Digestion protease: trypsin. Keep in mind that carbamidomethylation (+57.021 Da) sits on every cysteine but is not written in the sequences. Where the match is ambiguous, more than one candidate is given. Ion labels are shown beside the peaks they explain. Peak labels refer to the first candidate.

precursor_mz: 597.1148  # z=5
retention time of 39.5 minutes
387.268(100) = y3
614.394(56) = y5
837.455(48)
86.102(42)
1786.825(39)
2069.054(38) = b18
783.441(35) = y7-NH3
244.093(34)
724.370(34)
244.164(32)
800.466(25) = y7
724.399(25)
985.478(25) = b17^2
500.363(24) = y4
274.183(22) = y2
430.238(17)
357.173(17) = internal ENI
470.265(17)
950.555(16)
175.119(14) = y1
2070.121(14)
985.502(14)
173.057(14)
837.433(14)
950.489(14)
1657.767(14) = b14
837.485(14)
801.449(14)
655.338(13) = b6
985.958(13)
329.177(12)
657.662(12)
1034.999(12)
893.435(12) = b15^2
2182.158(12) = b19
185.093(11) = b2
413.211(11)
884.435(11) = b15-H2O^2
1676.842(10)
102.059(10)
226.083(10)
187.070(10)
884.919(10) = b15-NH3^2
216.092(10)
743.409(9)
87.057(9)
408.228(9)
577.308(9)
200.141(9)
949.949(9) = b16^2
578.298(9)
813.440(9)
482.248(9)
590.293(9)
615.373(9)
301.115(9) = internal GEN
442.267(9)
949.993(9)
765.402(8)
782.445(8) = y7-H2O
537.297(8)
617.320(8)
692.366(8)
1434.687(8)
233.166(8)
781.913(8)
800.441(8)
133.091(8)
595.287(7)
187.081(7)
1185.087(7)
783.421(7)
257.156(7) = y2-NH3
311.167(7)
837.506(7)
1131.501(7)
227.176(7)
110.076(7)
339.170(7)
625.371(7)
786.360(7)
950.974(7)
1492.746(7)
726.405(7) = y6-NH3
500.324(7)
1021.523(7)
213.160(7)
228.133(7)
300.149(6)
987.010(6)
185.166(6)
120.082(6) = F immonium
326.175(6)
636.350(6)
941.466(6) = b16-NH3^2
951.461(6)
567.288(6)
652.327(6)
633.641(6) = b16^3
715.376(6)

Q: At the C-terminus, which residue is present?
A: Arginine, written R.

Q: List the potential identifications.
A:
#1 SPLDNKPFEEYLHSQIAVIGENILVR - almost certain